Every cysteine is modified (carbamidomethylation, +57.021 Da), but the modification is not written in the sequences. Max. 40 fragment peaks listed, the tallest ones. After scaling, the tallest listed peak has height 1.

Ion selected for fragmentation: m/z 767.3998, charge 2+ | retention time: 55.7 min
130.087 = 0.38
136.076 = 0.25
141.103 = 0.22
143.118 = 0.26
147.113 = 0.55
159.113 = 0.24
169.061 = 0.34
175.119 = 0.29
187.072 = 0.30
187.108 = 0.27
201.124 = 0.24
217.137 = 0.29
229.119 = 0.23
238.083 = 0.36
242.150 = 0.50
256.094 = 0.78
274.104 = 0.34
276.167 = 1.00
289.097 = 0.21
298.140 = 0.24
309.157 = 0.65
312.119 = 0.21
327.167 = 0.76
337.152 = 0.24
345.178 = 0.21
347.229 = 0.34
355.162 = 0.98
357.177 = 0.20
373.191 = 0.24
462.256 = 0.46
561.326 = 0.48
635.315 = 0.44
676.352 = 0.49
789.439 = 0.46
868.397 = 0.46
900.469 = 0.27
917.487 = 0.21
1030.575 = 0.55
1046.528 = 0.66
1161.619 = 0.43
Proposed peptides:
- EGSVMLQIDVDTVK	high, 99%
PTMs: none
Molecular formula: C65H112N16O24S
Calculated monoisotopic mass: 1532.7756 Da
Matched intensity: 58%
Bonds covered: 11 of 13
From protein: Methanethiol oxidase (SELENBP1, F7CI32)
Position in protein: 535-548
Taxon: Equus caballus
Interpreted peaks: 130.087 y1-NH3 | 147.113 y1 | 159.113 internal SV-CO | 169.061 b2-H2O | 187.072 b2 | 187.108 internal SV | 201.124 internal TV | 229.119 internal ID | 242.150 internal LQ | 256.094 b3-H2O | 274.104 b3 | 347.229 y3 | 355.162 b4-H2O | 357.177 internal QID | 373.191 internal MLQ | 462.256 y4 | 561.326 y5 | 676.352 y6 | 789.439 y7 | 900.469 y8-NH3 | 917.487 y8 | 1030.575 y9 | 1161.619 y10

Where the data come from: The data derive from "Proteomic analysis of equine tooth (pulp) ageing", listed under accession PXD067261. organism=Equus caballus. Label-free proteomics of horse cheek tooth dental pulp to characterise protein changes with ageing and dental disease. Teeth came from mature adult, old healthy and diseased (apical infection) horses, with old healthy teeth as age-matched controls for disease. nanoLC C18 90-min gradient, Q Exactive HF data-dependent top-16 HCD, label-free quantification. Recorded for this sample: material: dental pulp of cheek tooth; extract: guanidine hydrochloride extract. Proteins were cut into peptides with trypsin. Which instrument? Q Exactive HF.